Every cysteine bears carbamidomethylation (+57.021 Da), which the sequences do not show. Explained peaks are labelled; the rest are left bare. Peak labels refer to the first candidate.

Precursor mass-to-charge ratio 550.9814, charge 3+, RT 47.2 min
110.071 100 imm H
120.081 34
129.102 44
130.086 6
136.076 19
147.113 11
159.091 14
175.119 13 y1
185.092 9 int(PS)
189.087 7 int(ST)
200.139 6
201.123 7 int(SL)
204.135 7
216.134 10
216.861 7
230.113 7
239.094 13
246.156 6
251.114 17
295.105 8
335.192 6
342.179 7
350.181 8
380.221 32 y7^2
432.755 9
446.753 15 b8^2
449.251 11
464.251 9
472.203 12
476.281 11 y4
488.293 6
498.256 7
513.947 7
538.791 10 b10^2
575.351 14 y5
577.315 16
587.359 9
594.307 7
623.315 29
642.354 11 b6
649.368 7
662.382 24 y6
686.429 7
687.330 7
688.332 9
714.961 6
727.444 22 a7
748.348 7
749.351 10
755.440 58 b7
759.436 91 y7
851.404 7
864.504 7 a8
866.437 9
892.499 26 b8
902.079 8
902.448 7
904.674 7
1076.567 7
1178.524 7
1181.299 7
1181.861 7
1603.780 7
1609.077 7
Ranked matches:
#1 TRLPSSLHPSVISTR: 99%
Modifications: none
Chemical formula: C71H123N23O22
Calculated monoisotopic mass: 1649.9213 Da
Precursor mass error: +0.6 ppm
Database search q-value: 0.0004
Organism: Phaffia rhodozyma
Neutral mass: 1649.922 Da
Order not shown by the fragments: T1-S6, I12-T14

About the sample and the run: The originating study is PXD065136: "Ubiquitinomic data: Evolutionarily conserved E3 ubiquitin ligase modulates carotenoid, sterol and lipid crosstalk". Organism: Phaffia rhodozyma. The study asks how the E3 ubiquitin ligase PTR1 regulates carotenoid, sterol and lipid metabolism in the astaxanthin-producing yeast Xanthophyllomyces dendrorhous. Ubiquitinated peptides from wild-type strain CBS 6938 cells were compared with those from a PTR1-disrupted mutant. Sample conditions: strain: CBS 6938; material: cells; time: 12 h culture; extract: K-ε-GG ubiquitin remnant peptide enrichment. Digestion was done with trypsin. Acquired on Q Exactive HF-X with HCD.